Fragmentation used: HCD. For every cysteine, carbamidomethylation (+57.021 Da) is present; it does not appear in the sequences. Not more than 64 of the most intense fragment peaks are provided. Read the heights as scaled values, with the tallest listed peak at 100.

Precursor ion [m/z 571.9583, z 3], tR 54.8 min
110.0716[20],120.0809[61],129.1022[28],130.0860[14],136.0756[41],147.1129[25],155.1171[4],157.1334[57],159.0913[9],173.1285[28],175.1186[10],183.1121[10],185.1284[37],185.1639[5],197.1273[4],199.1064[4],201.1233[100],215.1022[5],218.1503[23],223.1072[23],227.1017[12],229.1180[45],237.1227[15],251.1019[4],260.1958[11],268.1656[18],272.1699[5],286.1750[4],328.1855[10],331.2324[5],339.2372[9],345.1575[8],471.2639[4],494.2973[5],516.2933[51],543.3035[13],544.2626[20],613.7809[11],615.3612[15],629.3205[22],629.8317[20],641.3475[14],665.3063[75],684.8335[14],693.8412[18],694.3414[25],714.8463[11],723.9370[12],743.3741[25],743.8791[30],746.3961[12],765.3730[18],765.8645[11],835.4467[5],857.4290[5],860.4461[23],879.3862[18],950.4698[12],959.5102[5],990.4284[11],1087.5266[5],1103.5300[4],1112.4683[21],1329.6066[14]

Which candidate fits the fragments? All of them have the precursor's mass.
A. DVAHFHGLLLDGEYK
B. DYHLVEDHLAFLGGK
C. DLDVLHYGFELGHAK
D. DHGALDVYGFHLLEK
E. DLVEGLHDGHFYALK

E

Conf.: 0.99
Marked peaks:
m/z 110.0716: imm H
m/z 120.0809: imm F
m/z 129.1022: y(1)-H2O
m/z 130.0860: y(1)-NH3
m/z 136.0756: imm Y
m/z 147.1129: y(1)
m/z 201.1233: a(2)
m/z 229.1180: b(2)
m/z 260.1958: y(2)
m/z 328.1855: b(3)
m/z 331.2324: y(3)
m/z 494.2973: y(4)
m/z 544.2626: y(9)(2+)
m/z 629.3205: y(11)(2+)
m/z 684.8335: y(12)-H2O(2+)
m/z 693.8412: y(12)(2+)
m/z 694.3414: y(12)(2+) isotope
m/z 743.3741: y(13)(2+)
m/z 743.8791: y(13)(2+) isotope
m/z 835.4467: y(7)
m/z 857.4290: precursor(2+)
m/z 950.4698: y(8)
m/z 1087.5266: y(9)